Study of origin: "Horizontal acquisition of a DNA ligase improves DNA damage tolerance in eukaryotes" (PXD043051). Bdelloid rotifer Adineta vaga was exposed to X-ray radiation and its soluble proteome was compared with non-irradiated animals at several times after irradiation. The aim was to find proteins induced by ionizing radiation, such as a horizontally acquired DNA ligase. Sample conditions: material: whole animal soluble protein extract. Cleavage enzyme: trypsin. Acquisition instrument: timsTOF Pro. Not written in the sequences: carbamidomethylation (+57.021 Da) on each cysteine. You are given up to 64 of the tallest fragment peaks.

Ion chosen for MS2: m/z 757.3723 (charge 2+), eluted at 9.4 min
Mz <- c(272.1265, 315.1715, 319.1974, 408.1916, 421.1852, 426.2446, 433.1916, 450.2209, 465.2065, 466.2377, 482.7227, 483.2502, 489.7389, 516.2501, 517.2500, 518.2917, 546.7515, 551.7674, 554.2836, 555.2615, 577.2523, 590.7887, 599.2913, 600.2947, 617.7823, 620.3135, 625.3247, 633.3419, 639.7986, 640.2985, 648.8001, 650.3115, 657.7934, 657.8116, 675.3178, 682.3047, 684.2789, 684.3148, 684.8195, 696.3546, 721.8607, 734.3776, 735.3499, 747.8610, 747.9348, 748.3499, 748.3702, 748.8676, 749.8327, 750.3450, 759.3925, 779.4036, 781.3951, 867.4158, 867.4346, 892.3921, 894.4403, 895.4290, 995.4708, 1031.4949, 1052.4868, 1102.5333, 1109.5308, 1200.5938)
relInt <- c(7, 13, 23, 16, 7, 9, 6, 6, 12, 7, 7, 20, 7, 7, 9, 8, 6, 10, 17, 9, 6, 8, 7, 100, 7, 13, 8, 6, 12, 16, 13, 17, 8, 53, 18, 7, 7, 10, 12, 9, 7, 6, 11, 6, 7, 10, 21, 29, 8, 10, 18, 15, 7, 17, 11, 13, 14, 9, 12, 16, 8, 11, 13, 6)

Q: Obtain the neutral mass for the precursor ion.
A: 1512.730 Da, i.e. (m/z − 1.00728) × 2.

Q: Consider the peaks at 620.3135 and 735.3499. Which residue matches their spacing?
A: A difference of 115.0364 is observed; it matches aspartate (D), residue mass 115.0269.

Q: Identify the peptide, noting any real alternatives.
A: AKDPAHDFNAQTAK - very strong

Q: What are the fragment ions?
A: y3 (319.1974); y5 (518.2917); y7 (779.4036); y8 (894.4403); y9 (1031.4949); y9++ (516.2501); y10 (1102.5333); y10++ (551.7674); y11++ (600.2947); y12++ (657.8116); y13++ (721.8607); b3 (315.1715); b5 (483.2502); b6 (620.3135); b7 (735.3499); b12++ (648.8001); b13++ (684.3148); b5-NH3 (466.2377); b8-NH3++ (433.1916); b12-H2O++ (639.7986); b12-NH3++ (640.2985); b13-H2O++ (675.3178); precursor-H2O++ (748.3702); precursor-NH3++ (748.8676); internal DPAH (421.1852); b13++ isotope (684.8195)

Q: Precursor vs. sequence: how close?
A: The calculated m/z equals 757.3733; accordingly, the error equals -1.4 ppm.